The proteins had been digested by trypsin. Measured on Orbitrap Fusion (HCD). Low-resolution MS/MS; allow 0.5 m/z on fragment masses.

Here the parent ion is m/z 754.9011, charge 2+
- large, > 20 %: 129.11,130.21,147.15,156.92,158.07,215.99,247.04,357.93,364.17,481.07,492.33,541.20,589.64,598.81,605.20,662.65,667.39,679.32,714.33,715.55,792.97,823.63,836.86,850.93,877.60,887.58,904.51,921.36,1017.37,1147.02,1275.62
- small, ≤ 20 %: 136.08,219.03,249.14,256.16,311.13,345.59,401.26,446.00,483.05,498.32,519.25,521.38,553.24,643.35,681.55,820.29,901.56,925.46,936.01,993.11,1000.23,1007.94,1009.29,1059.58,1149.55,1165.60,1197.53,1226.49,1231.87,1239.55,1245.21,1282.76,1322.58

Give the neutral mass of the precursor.
The m/z less the proton mass (1.00728), all multiplied by 2, is 1507.788 Da.

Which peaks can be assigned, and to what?
147.15 y1, 492.33 y4, 605.20 y5, 823.63 y7, 1239.55 y11, 904.51 b8, 1275.62 b11, 129.11 y1-H2O, 887.58 b8-NH3

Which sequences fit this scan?
LRSESIAFIEESK
Match confidence: near certain